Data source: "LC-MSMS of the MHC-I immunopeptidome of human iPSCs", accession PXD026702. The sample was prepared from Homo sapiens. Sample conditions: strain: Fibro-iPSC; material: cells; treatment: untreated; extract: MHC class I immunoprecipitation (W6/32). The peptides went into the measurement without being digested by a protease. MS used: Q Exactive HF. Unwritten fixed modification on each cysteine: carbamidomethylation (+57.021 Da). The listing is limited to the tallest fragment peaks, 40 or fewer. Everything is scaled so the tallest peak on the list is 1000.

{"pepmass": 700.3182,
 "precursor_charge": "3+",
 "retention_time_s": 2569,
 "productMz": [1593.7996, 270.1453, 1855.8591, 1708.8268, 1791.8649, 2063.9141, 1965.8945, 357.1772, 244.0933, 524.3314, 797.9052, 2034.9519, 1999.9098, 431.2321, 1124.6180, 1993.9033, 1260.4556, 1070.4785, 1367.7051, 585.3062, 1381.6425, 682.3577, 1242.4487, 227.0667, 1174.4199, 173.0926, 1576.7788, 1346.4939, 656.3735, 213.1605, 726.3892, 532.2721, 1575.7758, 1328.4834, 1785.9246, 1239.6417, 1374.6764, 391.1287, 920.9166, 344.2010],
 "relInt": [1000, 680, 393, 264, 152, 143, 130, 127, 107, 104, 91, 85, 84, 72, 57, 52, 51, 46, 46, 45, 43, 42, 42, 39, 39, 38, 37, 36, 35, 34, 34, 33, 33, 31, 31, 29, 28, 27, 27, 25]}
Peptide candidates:
1. DQM[Oxidation]DPEQDREISDHVLR (prob. 0.99)
Modified residues: oxidation on M3 | Calculated monoisotopic mass: 2097.9385 Da | Share of listed intensity explained: 56% | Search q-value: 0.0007 | Species: Homo sapiens | Residues the ladder does not order: D1-Q2, P5-E6, R9-I11, S12-D13, H14-R17
Fragment matches: 524.33 (y4), 726.39 (y6 +SD), 1124.62 (y9 +REI), 1239.64 (y10 +D), 1367.71 (y11 +Q), 1593.80 (y13 +PE), 1708.83 (y14 +D), 1855.86 (y15 +M[Oxidation]), 244.09 (b2 +DQ), 391.13 (b3 +M[Oxidation]), 1575.78 (y13-H2O), 1576.78 (y13-NH3), 1791.86 (y15-CH4SO), 1965.89 (y16-H2O), 227.07 (b2-NH3), 213.16 (int(VL))